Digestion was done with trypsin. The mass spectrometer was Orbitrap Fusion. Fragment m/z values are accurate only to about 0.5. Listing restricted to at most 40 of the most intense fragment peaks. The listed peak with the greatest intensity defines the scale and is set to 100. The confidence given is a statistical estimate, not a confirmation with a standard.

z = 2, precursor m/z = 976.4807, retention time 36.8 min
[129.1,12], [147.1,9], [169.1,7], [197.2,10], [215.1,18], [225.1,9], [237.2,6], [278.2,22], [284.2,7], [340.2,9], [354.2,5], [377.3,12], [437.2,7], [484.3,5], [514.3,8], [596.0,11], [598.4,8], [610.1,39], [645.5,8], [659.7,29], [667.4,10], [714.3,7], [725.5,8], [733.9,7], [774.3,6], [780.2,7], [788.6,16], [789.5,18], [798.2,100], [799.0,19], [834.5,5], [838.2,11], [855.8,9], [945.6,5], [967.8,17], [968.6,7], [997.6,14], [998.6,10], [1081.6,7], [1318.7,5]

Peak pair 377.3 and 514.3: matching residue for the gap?
The match is histidine (H): gap 137.0, residue mass 137.1.

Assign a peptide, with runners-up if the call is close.
EIDPAANEDVRVEHVMK
Posterior probability: 0.99

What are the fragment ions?
798.2 [y14 2+]; 278.2 [y2]; 215.1 [a2]; 967.8 [precursor-H2O 2+]; 788.6 [b14 2+]; 997.6 [y8]; 377.3 [y3]; 129.1 [y1-H2O]; 838.2 [b15 2+]; 998.6 [y8 isotope]; 340.2 [b3-H2O]; 855.8 [y15 2+]; 147.1 [y1]; 225.1 [b2-H2O]; 725.5 [y6-NH3]; 514.3 [y4]; 437.2 [b4-H2O]

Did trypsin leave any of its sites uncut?
1 missed, following R11.

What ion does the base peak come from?
Assignment for m/z 798.2: y14 2+, i.e. the last 14 residues (PAANEDVRVEHVMK), charge 2+.

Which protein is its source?
Acyl-acyl-carrier protein desaturase DesA2 (desA2, I7GF12), residues 123 to 139.

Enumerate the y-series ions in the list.
y1, y2, y3, y4, y8, y14 and y15.